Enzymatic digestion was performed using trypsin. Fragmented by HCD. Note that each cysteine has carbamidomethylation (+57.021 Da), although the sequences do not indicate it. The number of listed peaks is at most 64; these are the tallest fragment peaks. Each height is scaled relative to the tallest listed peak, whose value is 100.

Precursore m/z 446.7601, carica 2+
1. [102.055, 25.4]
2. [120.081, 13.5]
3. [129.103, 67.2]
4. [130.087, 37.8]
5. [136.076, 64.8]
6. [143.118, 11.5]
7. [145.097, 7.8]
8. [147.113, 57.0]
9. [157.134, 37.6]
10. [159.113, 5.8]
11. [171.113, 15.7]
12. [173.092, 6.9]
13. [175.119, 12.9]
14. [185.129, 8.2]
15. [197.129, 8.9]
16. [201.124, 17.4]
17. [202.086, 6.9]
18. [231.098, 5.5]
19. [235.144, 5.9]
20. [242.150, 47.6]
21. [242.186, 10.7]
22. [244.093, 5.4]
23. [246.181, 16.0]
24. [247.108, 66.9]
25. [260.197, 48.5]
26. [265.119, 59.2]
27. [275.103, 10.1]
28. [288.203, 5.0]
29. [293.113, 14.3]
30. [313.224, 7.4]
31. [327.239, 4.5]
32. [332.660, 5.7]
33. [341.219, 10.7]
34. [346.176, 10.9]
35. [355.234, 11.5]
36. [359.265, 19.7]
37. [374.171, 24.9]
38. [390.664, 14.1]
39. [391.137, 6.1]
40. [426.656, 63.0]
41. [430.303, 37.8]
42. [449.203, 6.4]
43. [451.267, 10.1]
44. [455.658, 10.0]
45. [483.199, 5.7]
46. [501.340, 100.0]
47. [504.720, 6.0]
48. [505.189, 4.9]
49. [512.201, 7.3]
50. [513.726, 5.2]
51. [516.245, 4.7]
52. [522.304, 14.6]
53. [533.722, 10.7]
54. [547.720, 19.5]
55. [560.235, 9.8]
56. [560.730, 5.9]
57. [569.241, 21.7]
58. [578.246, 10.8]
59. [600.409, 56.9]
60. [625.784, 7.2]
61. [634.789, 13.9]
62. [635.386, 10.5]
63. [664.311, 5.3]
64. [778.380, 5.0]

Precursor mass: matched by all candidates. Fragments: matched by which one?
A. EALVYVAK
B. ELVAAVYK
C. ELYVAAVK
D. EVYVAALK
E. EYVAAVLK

Option E.

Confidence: 0.99
Peak identities:
- 147.11: y1
- 260.20: y2
- 359.27: y3
- 430.30: y4
- 501.34: y5
- 600.41: y6
- 293.11: b2
- 129.10: y1-H2O
- 130.09: y1-NH3
- 242.19: y2-H2O
- 275.10: b2-H2O
- 374.17: b3-H2O
- 516.25: b5-H2O
- 102.06: a1
- 265.12: a2
- 143.12: int(VA-CO)
- 171.11: int(VA)
- 242.15: int(VAA)
- 341.22: int(VAAV)
- 355.23: int(AAVL)
- 136.08: immonium Y